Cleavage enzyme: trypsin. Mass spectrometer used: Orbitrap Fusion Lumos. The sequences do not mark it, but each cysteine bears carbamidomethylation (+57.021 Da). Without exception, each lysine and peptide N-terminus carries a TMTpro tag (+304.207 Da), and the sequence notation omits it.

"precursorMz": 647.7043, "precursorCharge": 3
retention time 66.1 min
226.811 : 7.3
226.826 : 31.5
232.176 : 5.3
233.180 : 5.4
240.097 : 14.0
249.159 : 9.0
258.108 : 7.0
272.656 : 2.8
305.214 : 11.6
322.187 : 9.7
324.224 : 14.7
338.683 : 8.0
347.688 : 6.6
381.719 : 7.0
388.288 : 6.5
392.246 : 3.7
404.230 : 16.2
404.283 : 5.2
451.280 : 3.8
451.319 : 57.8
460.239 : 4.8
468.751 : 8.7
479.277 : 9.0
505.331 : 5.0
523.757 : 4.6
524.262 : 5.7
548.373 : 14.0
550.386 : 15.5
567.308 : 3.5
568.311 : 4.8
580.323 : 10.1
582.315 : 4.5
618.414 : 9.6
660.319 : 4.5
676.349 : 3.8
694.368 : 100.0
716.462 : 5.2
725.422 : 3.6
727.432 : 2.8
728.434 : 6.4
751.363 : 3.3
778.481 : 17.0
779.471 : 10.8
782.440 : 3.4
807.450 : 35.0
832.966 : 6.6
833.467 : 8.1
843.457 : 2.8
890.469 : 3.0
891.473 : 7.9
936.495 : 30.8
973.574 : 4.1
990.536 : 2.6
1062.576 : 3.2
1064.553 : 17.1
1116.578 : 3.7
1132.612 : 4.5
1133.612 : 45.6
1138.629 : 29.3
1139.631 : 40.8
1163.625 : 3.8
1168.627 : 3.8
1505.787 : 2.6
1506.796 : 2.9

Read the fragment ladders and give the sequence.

Converting the precursor at m/z 647.7043 (3+) to neutral mass gives 1940.091 Da.

Here is the y series, read from the C-terminus and starting from water plus a proton (19.018):
y1 451.319: +432.301 = K(+304.21)
y2 550.386: +99.067 = V
y4 778.481: +228.095 = a gap that may be D + L/I, or E + V, or M + P, or N + N (this step gives no order)
Interval from the last y ion to the full peptide (MH+): 1162.62 = a gap, not read here

b series from the N-terminal end, starting value H+ (1.007):
b1 392.246: +391.239 = S with the terminal +304.21
b2 479.277: +87.031 = S
b3 580.323: +101.046 = T
b4 694.368: +114.045 = N
b5 807.450: +113.082 = L/I
b6 936.495: +129.045 = E
b7 1064.553: +128.058 = Q
b8 1163.625: +99.072 = V

Sequence with mass gaps: SSTNLEQV<228.095>VK. Each L may be isoleucine.

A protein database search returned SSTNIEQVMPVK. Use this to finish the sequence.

228.095 Da is MP, whose residues add up to 228.093.
Total: 1940.090 Da calculated, 1940.091 Da from the precursor.

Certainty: 99%
Peak annotations: y_1 (451.319), y_2 (550.386), y_3 2+ (324.224), y_4 (778.481), b_1 (392.246), b_2 (479.277), b_3 (580.323), b_4 (694.368), b_5 (807.450), b_6 (936.495), b_7 (1064.553), b_8 (1163.625), a_2 (451.280), internal EQ-H2O (240.097), internal EQ (258.108), tag ion (305.214)